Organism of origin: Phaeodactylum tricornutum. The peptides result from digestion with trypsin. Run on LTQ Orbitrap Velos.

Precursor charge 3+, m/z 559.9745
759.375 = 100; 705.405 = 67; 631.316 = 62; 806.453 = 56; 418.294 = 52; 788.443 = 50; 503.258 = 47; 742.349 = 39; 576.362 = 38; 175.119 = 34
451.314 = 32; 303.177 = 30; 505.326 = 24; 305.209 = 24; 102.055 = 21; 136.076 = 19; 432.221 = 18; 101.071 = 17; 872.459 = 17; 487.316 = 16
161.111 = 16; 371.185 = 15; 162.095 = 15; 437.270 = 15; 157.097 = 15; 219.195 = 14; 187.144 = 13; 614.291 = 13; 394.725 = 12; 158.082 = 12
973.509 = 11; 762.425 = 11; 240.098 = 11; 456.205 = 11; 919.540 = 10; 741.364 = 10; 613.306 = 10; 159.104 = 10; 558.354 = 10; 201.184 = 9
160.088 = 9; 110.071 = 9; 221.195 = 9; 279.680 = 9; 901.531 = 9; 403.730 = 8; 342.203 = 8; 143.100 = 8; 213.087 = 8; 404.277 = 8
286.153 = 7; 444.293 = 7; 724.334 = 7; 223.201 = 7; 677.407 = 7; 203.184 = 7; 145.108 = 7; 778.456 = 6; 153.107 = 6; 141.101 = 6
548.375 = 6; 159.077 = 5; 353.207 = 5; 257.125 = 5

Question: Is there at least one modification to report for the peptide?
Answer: Yes, the following: an iTRAQ 8-plex tag on the N-terminus.

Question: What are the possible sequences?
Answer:
- (itraq8)-ISAETIQQAEQR, probability 0.99

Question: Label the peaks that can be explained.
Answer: y6+ 759.375 | b4+ 705.405 | y5+ 631.316 | b5+ 806.453 | b1+ 418.294 | b5-H2O+ 788.443 | y4+ 503.258 | y6-NH3+ 742.349 | b3+ 576.362 | y1+ 175.119 | y2+ 303.177 | b2+ 505.326 | imm. E 102.055 | y3+ 432.221 | imm. Q 101.071 | y7+ 872.459 | b2-H2O+ 487.316 | y6-H2O++ 371.185 | y5-NH3+ 614.291 | y8+ 973.509 | b6+ 919.540 | y6-H2O+ 741.364 | y5-H2O+ 613.306 | b3-H2O+ 558.354 | b6-H2O+ 901.531 | y2-NH3+ 286.153 | a5+ 778.456 | a3+ 548.375 | internal SA 159.077 | internal QQ 257.125

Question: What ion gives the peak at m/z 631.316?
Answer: The m/z 631.316 peak is y5+, meaning the last 5 residues (QAEQR), charge 1+.